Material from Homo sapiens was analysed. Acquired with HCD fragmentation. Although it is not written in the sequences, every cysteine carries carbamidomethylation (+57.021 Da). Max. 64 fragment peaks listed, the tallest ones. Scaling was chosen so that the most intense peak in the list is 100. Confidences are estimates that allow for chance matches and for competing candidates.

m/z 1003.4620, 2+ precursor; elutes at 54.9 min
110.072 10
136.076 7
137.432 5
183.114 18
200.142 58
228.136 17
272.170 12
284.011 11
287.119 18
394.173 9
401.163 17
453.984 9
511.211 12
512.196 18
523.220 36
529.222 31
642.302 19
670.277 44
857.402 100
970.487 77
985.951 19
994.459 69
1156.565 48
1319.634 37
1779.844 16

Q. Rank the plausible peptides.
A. QVGGSEEYWLSQIQNHM, probability 0.99

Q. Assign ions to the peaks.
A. 857.402 [y7]; 970.487 [y8]; 994.459 [precursor-18(2+)]; 200.142 [a2]; 1156.565 [y9]; 670.277 [b7-17]; 1319.634 [y10]; 529.222 [y4]; 642.302 [y5]; 287.119 [y2]; 512.196 [y4-17]; 228.136 [b2]; 401.163 [y3]; 511.211 [y4-18]; 110.072 [imm(H)]; 136.076 [imm(Y)]

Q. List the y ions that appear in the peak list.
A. y2, y3, y4, y5, y7, y8, y9 and y10.

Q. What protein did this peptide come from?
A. Activity-regulated cytoskeleton-associated protein (ARC, Q7LC44), residues 230 to 246.

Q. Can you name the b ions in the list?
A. b2.

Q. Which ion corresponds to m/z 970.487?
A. At m/z 970.487 the ion is y8, which denotes the last 8 residues (LSQIQNHM), charge 1+.